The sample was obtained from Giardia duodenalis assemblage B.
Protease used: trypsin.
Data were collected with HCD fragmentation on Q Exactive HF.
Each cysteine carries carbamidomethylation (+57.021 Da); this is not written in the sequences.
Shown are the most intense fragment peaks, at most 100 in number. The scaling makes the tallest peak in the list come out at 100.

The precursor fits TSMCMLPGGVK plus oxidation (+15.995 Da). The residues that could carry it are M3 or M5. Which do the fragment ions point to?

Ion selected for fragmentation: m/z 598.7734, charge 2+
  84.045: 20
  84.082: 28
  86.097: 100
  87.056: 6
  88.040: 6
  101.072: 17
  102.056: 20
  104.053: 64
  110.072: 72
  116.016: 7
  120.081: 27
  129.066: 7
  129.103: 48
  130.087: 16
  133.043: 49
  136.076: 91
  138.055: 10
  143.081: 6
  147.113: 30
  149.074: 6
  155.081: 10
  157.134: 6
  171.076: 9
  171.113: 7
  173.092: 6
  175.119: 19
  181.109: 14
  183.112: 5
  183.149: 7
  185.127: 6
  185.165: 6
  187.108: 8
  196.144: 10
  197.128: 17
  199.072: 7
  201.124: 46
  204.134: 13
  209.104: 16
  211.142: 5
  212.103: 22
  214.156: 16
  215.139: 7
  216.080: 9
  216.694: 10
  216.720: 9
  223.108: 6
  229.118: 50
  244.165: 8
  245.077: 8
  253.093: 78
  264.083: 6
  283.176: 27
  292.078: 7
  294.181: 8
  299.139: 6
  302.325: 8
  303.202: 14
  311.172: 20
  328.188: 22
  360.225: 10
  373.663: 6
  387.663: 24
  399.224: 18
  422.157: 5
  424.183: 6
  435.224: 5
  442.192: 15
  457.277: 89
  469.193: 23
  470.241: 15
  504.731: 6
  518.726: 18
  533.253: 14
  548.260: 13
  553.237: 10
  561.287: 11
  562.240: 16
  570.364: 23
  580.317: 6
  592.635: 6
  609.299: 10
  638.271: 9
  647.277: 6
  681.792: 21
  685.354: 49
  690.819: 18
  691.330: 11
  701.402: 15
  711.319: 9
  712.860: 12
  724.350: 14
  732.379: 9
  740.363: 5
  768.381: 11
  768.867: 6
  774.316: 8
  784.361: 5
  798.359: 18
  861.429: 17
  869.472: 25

M3 carries the modification: TSM[Oxidation]CMLPGGVK. The modification must be on M3, not on M5, to fit y(7) at 701.402 and y(8) at 861.429.

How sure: 0.99
Explained peaks: 147.113 (y(1)); 303.202 (y(3)); 360.225 (y(4)); 457.277 (y(5)); 570.364 (y(6)); 701.402 (y(7)); 861.429 (y(8)); 504.731 (y(9)++); 548.260 (y(10)++); 129.103 (y(1)-H2O); 130.087 (y(1)-NH3); 171.076 (b(2)-H2O); 212.103 (int PGG); 311.172 (int PGGV); 84.082 (immonium K-NH3); 86.097 (immonium L/I); 104.053 (immonium M); 133.043 (immonium C(cam))